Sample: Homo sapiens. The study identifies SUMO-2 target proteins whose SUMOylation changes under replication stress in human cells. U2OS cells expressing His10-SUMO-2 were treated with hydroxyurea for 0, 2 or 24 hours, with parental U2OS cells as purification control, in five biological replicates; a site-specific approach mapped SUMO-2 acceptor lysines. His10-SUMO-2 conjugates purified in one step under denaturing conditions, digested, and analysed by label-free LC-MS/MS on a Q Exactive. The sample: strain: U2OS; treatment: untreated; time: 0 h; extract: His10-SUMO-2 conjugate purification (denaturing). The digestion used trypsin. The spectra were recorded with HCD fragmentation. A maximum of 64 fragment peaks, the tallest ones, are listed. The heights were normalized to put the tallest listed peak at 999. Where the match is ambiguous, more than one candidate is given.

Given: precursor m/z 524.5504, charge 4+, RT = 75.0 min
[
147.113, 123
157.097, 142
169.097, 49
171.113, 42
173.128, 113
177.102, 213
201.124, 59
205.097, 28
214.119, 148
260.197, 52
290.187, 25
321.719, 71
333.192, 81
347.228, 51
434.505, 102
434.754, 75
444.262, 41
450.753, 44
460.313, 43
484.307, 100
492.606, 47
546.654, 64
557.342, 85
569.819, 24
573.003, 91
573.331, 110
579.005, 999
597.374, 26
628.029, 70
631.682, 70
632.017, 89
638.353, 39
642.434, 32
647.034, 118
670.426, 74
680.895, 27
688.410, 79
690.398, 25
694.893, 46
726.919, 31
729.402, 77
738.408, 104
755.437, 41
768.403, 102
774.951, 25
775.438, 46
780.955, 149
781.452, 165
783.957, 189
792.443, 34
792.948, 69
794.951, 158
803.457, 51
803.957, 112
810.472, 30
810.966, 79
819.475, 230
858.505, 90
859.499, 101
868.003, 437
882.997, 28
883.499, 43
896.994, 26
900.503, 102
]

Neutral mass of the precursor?
2094.172 Da, obtained as 4 × (m/z − 1.00728).

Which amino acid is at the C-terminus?
The residue is lysine (K).

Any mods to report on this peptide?
Reportable modification: yes; carbamylation on the N-terminus.

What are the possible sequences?
(+43.01)-LGFPASLQRDLTRHISLK
Confidence in the match: 99%
Other contenders: none

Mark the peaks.
579.005 is y15(3+) | 868.003 is y15(2+) | 819.475 is y14(2+) | 177.102 is int(GF-CO) | 783.957 is y13(2+) | 214.119 is b2 | 157.097 is b1 | 147.113 is y1 | 647.034 is y17(3+) | 173.128 is int(SL-CO) | 434.505 is y15(4+) | 484.307 is y8(2+) | 333.192 is a3 | 810.966 is y14-NH3(2+) | 434.754 is y15(4+) iso1 | 628.029 is y16(3+) | 546.654 is y14(3+) | 201.124 is int(SL) | 260.197 is y2 | 347.228 is y3 | 169.097 is int(PA) | 775.438 is y13-NH3(2+) | 460.313 is y4 | 810.472 is y14-H2O(2+) | 205.097 is int(GF) | 597.374 is y5 | 290.187 is y5-H2O(2+) | 774.951 is y13-H2O(2+)